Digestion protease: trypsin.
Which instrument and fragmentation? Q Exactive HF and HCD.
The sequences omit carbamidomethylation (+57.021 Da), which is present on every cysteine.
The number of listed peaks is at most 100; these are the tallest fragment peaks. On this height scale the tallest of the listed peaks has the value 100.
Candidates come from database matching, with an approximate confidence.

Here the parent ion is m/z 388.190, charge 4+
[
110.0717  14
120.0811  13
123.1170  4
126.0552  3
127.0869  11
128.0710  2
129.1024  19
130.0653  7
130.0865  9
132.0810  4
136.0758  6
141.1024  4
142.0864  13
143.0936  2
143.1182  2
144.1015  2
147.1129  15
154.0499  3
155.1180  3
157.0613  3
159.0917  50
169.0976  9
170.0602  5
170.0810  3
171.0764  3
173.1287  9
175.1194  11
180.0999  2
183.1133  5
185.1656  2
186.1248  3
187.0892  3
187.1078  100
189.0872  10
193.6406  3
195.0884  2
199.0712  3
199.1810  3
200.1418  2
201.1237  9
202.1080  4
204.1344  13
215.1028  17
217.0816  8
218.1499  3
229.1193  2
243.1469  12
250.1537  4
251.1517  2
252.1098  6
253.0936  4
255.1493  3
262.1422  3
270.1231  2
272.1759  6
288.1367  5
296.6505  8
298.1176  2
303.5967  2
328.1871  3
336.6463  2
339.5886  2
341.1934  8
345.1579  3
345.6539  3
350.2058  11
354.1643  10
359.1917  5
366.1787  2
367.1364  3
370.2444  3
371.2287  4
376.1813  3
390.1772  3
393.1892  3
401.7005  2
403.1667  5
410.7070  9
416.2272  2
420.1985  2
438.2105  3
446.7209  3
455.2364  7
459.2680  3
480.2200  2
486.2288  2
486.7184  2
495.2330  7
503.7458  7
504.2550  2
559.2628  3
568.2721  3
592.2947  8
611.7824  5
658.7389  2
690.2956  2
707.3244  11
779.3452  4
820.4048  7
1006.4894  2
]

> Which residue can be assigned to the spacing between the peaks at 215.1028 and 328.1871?
Delta = 113.0843; match: leucine or isoleucine (L/I) (residue mass 113.0841).

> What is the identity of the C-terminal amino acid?
Lysine, written K.

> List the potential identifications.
{"DVLSEWLDHNHGK": 0.99}

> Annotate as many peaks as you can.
{"110.0717": "immonium H", "129.1024": "y1-H2O", "130.0865": "y1-NH3", "147.1129": "y1", "159.0917": "immonium W", "173.1287": "internal LS-CO", "183.1133": "internal LS-H2O", "186.1248": "y2-H2O", "187.1078": "a2", "189.0872": "internal SE-CO", "195.0884": "internal HG", "199.0712": "internal SE-H2O", "201.1237": "internal LS", "204.1344": "y2", "215.1028": "b2", "217.0816": "internal SE", "229.1193": "internal LD", "252.1098": "internal HN", "253.0936": "internal DH", "288.1367": "y5-NH3++", "296.6505": "y5++", "328.1871": "b3", "341.1934": "y3", "345.1579": "y6-H2O++", "345.6539": "y6-NH3++", "354.1643": "y6++", "366.1787": "internal LDH", "367.1364": "internal DHN", "401.7005": "y7-H2O++", "410.7070": "y7++", "438.2105": "y4-NH3", "455.2364": "y4", "480.2200": "internal LDHN", "495.2330": "y8-NH3++", "503.7458": "y8++", "559.2628": "y9-H2O++", "568.2721": "y9++", "592.2947": "y5", "611.7824": "y10++", "690.2956": "y6-NH3", "707.3244": "y6", "820.4048": "y7", "1006.4894": "y8"}